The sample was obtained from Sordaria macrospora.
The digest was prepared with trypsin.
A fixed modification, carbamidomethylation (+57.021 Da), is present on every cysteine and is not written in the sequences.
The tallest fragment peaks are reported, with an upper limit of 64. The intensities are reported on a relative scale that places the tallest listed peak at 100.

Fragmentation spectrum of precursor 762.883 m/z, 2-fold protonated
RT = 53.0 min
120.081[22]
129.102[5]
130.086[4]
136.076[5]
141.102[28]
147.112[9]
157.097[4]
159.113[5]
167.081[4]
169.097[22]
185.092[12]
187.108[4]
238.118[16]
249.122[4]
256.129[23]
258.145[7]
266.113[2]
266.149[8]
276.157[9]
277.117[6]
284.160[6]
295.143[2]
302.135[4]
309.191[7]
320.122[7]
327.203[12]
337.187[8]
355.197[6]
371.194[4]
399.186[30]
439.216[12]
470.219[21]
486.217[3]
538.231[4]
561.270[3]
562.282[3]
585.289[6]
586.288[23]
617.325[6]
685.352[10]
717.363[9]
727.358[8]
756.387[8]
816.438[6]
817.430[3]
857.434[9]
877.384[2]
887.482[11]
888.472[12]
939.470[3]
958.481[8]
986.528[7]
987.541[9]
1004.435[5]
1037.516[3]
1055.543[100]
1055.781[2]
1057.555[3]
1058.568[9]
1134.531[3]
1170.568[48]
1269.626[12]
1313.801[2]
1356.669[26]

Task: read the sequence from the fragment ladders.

From precursor m/z 762.883 and charge 2+, the neutral mass comes to 1523.751 Da.

Beginning at water plus a proton (19.018), read the y ions from the C-terminus:
y1 147.112: +128.094 = K
y2 276.157: +129.045 = a gap consistent with E
y3 439.216: +163.059 = Y
y4 586.288: +147.072 = F
y5 685.352: +99.064 = V
y6 756.387: +71.035 = A
y7 857.434: +101.047 = T
y8 958.481: +101.047 = T
y9 1055.543: +97.062 = P
y10 1170.568: +115.025 = D
y11 1269.626: +99.058 = V
y12 1356.669: +87.043 = S
From the last y ion to the whole peptide (MH+): 168.09 = perhaps A + P (order unknown)

Reading from the N-terminal end, the b series starts at a proton (1.007):
b2 169.097: +168.090 = perhaps A + P (order unknown)
b3 256.129: +87.032 = S
b4 355.197: +99.068 = V
b5 470.219: +115.022 = D
b ion 939.470: +469.251 = unidentified residues

Partial sequence: [168.090 Da]SVDPTTAVFY[129.045 Da]K.

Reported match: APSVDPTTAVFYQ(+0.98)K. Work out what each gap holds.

168.090 = AP (calculated 168.090)
129.045 = Q(+0.98) (calculated 129.043)
Its calculated mass is 1523.751 Da, and the precursor gives 1523.751.

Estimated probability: 0.99
Assignments:
- 120.081: imm(F)
- 129.102: y1-18
- 130.086: y1-17
- 136.076: imm(Y)
- 141.102: a2
- 147.112: y1
- 157.097: internal-PS-28
- 159.113: internal-SV-28
- 167.081: internal-PS-18
- 169.097: b2
- 185.092: internal-PS
- 187.108: internal-SV
- 238.118: b3-18
- 256.129: b3
- 258.145: y2-18
- 266.149: internal-PSV-18
- 276.157: y2
- 284.160: internal-PSV
- 302.135: internal-SVD
- 327.203: a4
- 337.187: b4-18
- 355.197: b4
- 371.194: internal-PTTA
- 399.186: internal-PSVD
- 439.216: y3
- 470.219: b5
- 586.288: y4
- 617.325: internal-PTTAVF
- 685.352: y5
- 727.358: y13^2
- 756.387: y6
- 857.434: y7
- 939.470: b10
- 958.481: y8
- 1037.516: y9-18
- 1055.543: y9
- 1170.568: y10
- 1269.626: y11
- 1356.669: y12